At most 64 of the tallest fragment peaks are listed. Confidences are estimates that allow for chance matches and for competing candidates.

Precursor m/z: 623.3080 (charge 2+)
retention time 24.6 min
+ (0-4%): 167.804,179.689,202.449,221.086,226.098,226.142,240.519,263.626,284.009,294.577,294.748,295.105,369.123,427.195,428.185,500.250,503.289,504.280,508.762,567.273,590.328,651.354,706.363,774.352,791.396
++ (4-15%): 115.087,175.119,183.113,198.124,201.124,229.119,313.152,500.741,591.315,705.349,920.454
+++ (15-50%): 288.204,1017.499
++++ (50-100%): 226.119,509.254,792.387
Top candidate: IDPQSNSSQ[+0.9840]LR
Confidence in the match: 0.85
Alternatives: IDPQSN[+0.9840]SSQLR, probability 0.15
Same sequence; the site is what is uncertain.
PTMs: deamidation on Q9 | Calculated mass: 1244.5997 Da | Explained intensity: 87% | Backbone bonds with an ion: 8 of 10 | Protein match: Receptor-type tyrosine-protein phosphatase U (PTPRU, Q92729) | Location: 1167-1177 | Organism: Homo sapiens | Neutral mass: 1244.601 Da | Order not fixed by the main ion series: I1-D2, S8-Q9
Peak identities, taking the likeliest candidate:
* 175.119 = y1
* 288.204 = y2
* 504.280 = y4
* 591.315 = y5
* 705.349 = y6
* 792.387 = y7
* 920.454 = y8
* 1017.499 = y9
* 509.254 = y9++
* 229.119 = b2
* 500.250 = y9-H2O++
* 500.741 = y9-NH3++
* 201.124 = a2
* 198.124 = int PQ-CO
* 226.119 = int PQ
* 313.152 = int PQS
* 427.195 = int PQSN

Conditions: In terms of species, the sample is from Homo sapiens. The digestion used trypsin. Fragmented by HCD.